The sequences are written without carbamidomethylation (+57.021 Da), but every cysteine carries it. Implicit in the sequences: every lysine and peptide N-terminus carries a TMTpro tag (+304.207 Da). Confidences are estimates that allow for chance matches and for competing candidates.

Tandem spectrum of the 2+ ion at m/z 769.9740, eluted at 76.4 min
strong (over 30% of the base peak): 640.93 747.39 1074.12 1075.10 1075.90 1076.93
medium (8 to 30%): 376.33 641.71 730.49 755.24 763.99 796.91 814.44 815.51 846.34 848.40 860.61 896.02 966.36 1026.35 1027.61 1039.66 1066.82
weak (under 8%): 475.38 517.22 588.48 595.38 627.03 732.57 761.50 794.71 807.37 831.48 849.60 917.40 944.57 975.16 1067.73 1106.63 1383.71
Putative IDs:
#1 ALENVLSGK (0.90)
Modified residues: only the fixed ones
Error: +0.6 ppm
Share of listed intensity explained: 8%
Source protein: NADH dehydrogenase [ubiquinone] 1 alpha subcomplex subunit 2 (NDUFA2, O43678)
Residues: 90-98
Taxon: Homo sapiens
Fragment matches:
595.38 y3
807.37 y5
376.33 b1
732.57 b4
831.48 b5
944.57 b6
814.44 b5-17

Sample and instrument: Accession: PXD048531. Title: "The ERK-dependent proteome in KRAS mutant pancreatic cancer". Source organism: Homo sapiens. The sample: material: cultured cells; health: pancreatic ductal adenocarcinoma (KRAS mutant); extract: total peptides (global proteome); multiplexed conditions: SCH772984 1 uM vs vehicle (DMSO), 1 h and 24 h; fraction: 15. Digestion of the proteins employed trypsin. Fragmentation was carried out by CID, with Orbitrap Fusion Lumos as the instrument. Fragments were measured at unit resolution, so match them within 0.5 m/z.